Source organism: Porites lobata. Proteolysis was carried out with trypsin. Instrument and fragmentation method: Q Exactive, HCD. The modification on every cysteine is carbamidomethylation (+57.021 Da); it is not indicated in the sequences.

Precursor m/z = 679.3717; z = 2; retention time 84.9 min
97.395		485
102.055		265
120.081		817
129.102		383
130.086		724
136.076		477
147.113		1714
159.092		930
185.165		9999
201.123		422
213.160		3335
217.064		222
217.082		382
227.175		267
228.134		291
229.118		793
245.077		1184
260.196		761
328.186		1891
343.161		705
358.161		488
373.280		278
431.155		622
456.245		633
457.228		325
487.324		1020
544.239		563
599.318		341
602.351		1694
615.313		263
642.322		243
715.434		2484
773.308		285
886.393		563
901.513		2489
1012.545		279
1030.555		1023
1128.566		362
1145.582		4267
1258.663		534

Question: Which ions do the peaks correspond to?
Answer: 147.11 = y1 +K | 260.20 = y2 +I | 373.28 = y3 +L | 487.32 = y4 +N | 602.35 = y5 +D | 715.43 = y6 +L | 901.51 = y7 +W | 1030.56 = y8 +E | 1145.58 = y9 +D | 1258.66 = y10 +L | 213.16 = b2 +VL | 328.19 = b3 +D | 457.23 = b4 +E | 129.10 = y1-H2O | 130.09 = y1-NH3 | 1012.55 = y8-H2O | 1128.57 = y9-NH3 | 185.17 = a2 | 201.12 = int(LD-CO) | 217.08 = int(DE-CO) | 227.18 = int(LI) | 228.13 = int(NL) | 229.12 = int(LD) | 245.08 = int(DE) | 343.16 = int(LDN) | 358.16 = int(LDE) | 431.16 = int(DEW) | 456.25 = int(LDNL) | 544.24 = int(LDEW) | 102.06 = Imm-E | 159.09 = Imm-W

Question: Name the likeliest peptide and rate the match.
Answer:
- VLDEWLDNLIK - 0.99

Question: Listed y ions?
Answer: y1, y2, y3, y4, y5, y6, y7, y8, y9 and y10.

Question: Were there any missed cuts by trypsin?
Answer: None.